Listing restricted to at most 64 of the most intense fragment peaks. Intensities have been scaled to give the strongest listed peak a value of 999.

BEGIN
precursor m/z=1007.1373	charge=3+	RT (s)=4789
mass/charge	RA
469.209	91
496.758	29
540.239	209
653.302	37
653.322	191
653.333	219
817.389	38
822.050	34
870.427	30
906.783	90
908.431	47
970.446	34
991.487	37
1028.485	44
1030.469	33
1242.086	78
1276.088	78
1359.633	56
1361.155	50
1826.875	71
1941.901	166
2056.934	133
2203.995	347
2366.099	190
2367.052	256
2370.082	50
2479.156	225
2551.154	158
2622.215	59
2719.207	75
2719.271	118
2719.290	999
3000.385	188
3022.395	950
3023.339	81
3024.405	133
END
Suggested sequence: GGGEPAAIYFDN[Deamidated]SQTGWYLGMDKDGQLK - probable
PTMs: deamidation on N12; Formula: C134H195N33O45S; Monoisotopic mass: 3018.3706 Da; Explained intensity: 35%; Bonds covered: 11 of 27; Protein: Tail fiber protein (A0AB39AI84); Residues the ladder does not order: G1-E4, Q14-L19, G20-K28
Labelled peaks: {"469.209": "b6", "540.239": "b7", "653.322": "b8", "870.427": "y15 2+", "991.487": "y9", "1276.088": "y22 2+", "1826.875": "y16", "1941.901": "y17", "2056.934": "y18", "2203.995": "y19", "2367.052": "y20", "2551.154": "y22", "2622.215": "y23", "2719.271": "y24"}

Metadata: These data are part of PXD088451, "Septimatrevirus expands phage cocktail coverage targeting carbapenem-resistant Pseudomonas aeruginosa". Cleavage enzyme: trypsin. Instrument | timsTOF HT.